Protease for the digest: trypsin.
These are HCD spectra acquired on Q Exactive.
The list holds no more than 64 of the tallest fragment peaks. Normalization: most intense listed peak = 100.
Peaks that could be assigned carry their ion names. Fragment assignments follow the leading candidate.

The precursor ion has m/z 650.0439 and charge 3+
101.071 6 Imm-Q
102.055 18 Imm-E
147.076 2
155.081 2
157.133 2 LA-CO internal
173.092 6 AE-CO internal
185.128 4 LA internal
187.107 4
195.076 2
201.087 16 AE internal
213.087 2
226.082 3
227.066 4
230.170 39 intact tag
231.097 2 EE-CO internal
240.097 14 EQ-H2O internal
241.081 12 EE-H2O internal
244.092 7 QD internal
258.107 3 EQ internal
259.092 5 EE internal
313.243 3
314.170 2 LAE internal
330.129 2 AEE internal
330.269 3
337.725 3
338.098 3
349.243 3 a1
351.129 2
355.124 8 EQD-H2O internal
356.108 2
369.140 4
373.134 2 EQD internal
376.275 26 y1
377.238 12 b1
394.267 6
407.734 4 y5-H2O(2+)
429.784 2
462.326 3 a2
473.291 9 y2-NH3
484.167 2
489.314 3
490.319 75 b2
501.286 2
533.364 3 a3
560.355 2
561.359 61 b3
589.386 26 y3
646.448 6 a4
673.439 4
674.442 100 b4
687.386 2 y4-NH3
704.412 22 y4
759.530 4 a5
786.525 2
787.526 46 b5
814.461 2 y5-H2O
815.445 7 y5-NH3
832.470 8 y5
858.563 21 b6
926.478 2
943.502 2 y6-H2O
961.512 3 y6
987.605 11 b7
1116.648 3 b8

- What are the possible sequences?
  1) [TMT6plex]-FLALLAEEQDVNK[TMT6plex], probability 0.99

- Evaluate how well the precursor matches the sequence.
  m/z calculated: 650.0434. Resulting error: +0.8 ppm.

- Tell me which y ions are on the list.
  y1, y3, y4, y5 and y6.

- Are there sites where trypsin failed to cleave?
  None present.